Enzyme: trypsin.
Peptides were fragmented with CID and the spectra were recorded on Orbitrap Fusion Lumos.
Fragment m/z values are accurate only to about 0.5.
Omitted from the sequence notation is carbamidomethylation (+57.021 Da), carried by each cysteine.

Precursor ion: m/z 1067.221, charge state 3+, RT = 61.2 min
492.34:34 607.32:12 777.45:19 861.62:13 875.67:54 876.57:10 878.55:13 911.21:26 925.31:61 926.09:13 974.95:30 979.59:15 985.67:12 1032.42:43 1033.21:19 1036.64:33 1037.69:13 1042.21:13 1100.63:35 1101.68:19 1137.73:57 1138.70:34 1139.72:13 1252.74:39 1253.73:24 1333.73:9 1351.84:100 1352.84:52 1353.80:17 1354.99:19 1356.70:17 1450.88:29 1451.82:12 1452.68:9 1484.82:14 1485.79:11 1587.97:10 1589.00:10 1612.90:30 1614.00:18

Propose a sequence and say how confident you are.
SISITVIRDDQQQQHVVDTGTTGLDLFGR - confident, 99%

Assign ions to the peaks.
y4	492.34
y5	607.32
y7	777.45
y8	878.55
y9	979.59
y10	1036.64
y11	1137.73
y12	1252.74
y13	1351.84
y14	1450.88
y15	1587.97
b9	985.67
b10	1100.63
b12	1356.70
b14	1612.90
b15²⁺	875.67
b16²⁺	925.31
b17²⁺	974.95
b18²⁺	1032.42
b25²⁺	1354.99
y13-H2O	1333.73
b13 or b27²⁺	1484.82
y10+i	1037.69
b10+i	1101.68
y11+i	1138.70
y12+i	1253.73
y13+i	1352.84
y14+i	1451.82
y15+i	1589.00
b14+i	1614.00

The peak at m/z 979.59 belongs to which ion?
That's y9 at m/z 979.59, in other words the last 9 residues (TTGLDLFGR), charge 1+.

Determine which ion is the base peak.
The m/z 1351.84 peak is y13, meaning the last 13 residues (VDTGTTGLDLFGR), charge 1+.

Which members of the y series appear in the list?
y4, y5, y7, y8, y9, y10, y11, y12, y13, y14 and y15.